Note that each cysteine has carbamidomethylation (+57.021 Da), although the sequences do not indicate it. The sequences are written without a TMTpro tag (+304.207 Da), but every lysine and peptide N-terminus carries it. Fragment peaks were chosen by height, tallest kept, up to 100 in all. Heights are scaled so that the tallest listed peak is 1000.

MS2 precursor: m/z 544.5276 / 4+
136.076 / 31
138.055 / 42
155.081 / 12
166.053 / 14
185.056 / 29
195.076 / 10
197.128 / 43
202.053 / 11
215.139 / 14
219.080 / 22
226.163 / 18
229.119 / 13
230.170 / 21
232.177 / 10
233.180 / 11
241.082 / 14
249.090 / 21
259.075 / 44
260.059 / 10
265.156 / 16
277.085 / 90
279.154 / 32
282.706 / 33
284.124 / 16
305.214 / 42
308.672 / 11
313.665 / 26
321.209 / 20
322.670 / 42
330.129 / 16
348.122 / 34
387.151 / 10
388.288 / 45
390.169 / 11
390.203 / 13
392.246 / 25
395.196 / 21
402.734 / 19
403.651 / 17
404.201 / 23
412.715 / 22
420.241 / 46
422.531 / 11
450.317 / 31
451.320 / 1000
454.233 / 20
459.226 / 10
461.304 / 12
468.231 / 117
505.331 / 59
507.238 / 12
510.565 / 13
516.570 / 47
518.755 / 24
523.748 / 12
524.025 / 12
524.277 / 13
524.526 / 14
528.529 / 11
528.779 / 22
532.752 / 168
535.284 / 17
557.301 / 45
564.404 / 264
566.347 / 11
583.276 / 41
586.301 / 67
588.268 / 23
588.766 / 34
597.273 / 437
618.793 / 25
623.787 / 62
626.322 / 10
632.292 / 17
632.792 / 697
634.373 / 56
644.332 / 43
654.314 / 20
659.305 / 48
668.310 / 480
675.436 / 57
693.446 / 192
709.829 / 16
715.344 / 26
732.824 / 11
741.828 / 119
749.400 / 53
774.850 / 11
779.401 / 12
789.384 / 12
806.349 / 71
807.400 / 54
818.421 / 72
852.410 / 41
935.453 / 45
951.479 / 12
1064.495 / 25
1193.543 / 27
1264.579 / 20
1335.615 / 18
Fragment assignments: Y immonium at 136.076, int AM(ox) at 219.080, y1++ at 226.163, int M(ox)E-CO at 249.090, int M(ox)E-H2O at 259.075, int M(ox)E at 277.085, b2++ at 279.154, y2++ at 282.706, cleaved tag at 305.214, b3-H2O++ at 313.665, b3++ at 322.670, int EEA at 330.129, int AM(ox)E at 348.122, int QEE at 387.151, int M(ox)EL at 390.169, a1 at 392.246, b4-H2O++ at 395.196, b4++ at 404.201, b1 at 420.241, y1 at 451.320, b5-H2O++ at 459.226, b5++ at 468.231, b6-H2O++ at 523.748, parent-CH4SO++++ at 528.529, parent-CH4SO++++ iso1 at 528.779, b6++ at 532.752, b2 at 557.301, y2 at 564.404, b7-H2O++ at 588.268, b7-NH3++ at 588.766, b7++ at 597.273, b8-H2O++ at 623.787, b3-H2O at 626.322, b8++ at 632.792, b3 at 644.332, b9-H2O++ at 659.305, b9++ at 668.310, y3-H2O at 675.436, y3 at 693.446, b10-H2O++ at 732.824, b10++ at 741.828, a4 at 779.401, b4-H2O at 789.384, b11++ at 806.349, b4 at 807.400, b5 at 935.453, b6 at 1064.495, b7 at 1193.543, b8 at 1264.579, b9 at 1335.615
Possible peptides: {"DHSYQEEAAM(ox)ELK": "secure, 99%"}
Calculated mass: 2174.0811 Da; Error: +0.1 ppm; Cleavages seen: 12 of 12; Source protein: Myelin-oligodendrocyte glycoprotein (Mog, Q61885); Residues: 130-142; Precursor neutral mass: 2174.081 Da; Order not shown by the fragments: none

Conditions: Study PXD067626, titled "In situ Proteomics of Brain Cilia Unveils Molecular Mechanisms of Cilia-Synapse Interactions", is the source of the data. Derived from Mus musculus. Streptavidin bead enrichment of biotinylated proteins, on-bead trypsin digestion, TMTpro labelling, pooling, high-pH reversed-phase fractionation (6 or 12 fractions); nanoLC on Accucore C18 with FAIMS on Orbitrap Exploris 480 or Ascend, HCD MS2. Recorded for this sample: extract: streptavidin-enriched biotinylated proteins; fraction: fraction 2. Peptides were generated by digestion with trypsin. For these spectra the fragmentation method was HCD.